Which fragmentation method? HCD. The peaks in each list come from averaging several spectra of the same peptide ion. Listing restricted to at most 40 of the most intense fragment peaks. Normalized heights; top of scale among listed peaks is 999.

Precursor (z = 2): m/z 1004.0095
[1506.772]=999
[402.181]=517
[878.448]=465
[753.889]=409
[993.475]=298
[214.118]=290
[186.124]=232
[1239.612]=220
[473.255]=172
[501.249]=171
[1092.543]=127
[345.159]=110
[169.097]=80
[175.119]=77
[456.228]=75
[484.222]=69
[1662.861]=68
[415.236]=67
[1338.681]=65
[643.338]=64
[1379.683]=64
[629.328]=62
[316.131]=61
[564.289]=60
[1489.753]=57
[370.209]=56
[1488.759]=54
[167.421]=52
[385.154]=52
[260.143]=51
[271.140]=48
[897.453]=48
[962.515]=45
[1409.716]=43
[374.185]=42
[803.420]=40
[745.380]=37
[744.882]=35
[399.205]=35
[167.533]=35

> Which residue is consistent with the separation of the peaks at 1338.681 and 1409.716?
Taking the difference yields 71.035, in agreement with alanine (A), residue mass 71.037.

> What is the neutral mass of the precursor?
Taking the proton mass 1.00728 off the m/z and then multiplying by 2 gives 2006.004 Da.

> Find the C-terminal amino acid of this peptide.
That is arginine (R).

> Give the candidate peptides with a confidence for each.
NVMGVPAVFVN[+0.9840]GKEFGQGR - very high

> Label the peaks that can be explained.
169.097	int(PA)
175.119	y1
186.124	a2
214.118	b2
345.159	b3
374.185	a4
385.154	b4-NH3
399.205	y4-H2O
402.181	b4
415.236	int(PAVF)
473.255	a5
484.222	b5-NH3
501.249	b5
564.289	y5
629.328	int(PAVFVN[+0.9840])
744.882	y14-H2O^2
745.380	y14-NH3^2
753.889	y14^2
803.420	y15^2
878.448	y8
897.453	y17^2
993.475	y9
1092.543	y10
1239.612	y11
1338.681	y12
1409.716	y13
1488.759	y14-H2O
1489.753	y14-NH3
1506.772	y14
1662.861	y16